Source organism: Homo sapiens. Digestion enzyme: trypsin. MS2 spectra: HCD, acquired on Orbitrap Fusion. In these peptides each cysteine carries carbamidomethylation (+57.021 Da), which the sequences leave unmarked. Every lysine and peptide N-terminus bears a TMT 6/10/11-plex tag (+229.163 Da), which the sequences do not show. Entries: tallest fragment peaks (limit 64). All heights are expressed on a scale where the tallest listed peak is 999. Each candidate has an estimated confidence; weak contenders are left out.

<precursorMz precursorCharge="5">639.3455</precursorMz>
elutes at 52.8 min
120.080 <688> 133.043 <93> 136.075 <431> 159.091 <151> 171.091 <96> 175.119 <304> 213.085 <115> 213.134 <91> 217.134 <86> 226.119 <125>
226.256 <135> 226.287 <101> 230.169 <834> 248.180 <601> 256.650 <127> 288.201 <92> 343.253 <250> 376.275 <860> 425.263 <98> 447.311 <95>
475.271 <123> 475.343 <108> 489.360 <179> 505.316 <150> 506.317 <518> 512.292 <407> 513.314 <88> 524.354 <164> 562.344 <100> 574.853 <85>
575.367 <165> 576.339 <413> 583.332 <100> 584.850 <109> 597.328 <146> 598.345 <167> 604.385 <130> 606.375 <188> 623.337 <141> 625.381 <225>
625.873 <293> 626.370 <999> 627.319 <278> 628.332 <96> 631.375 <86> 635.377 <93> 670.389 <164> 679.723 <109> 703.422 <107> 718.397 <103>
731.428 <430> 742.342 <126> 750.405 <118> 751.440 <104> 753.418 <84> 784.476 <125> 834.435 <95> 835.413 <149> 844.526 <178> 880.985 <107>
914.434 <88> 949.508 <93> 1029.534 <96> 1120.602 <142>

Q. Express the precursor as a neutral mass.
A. Computed: 3191.691 Da. Method: (m/z − 1.00728) × 5.

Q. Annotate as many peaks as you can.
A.
175.119	y1
288.201	y2
425.263	y3
213.134	y3++
512.292	y4
256.650	y4++
627.319	y5
742.342	y6
914.434	y8
343.253	b1
506.317	b2
731.428	b4
597.328	b8++
598.345	b11+++
679.723	b13+++
575.367	a3
120.080	imm. F
136.075	imm. Y
230.169	tag ion

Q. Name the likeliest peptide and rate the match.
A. IYPQIPDHLKEPFLEATDN(deam)SHLR, probability 99%